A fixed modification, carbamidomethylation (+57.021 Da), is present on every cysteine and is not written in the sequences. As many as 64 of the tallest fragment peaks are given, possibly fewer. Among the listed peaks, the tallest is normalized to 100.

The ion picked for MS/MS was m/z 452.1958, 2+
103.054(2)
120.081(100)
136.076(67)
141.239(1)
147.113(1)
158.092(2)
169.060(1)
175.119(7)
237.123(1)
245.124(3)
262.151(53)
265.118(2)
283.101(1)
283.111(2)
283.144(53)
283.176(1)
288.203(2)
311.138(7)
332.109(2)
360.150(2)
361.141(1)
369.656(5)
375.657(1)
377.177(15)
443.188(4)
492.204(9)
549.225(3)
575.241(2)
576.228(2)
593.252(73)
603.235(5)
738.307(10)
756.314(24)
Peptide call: FYTDDSR 0.99
Modifications: none | Elemental formula: C39H54N10O15 | Error: +0.0 ppm | Matched intensity: 95% | Cleavages seen: 6 of 6 | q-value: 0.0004
What each peak is: 175.119 = y1 +R | 262.151 = y2 +S | 377.177 = y3 +D | 492.204 = y4 +D | 593.252 = y5 +T | 756.314 = y6 +Y | 311.138 = b2 +FY | 158.092 = y1-17 | 245.124 = y2-17 | 360.150 = y3-17 | 575.241 = y5-18 | 576.228 = y5-17 | 738.307 = y6-18 | 369.656 = y6-18^2 | 283.144 = a2 | 443.188 = precursor-18^2 | 237.123 = int. YT-28 | 265.118 = int. YT | 332.109 = int. TDD | 120.081 = imm F | 136.076 = imm Y

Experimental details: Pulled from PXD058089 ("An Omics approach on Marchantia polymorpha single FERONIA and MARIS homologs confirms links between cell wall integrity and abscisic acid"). This one is from Marchantia polymorpha. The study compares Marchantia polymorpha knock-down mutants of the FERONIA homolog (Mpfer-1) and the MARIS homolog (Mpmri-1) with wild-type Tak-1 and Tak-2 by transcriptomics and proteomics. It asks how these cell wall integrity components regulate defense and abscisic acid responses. Recorded for this sample: run type: fraction series; material: thallus with rhizoids; pooled conditions: Tak-1, Tak-2, Mpfer-1, Mpmri-1; extract: strong cation exchange fractionation; fraction: SCX fraction 5. Peptides were produced with trypsin as the protease. Which instrument and fragmentation? Q Exactive Plus and HCD.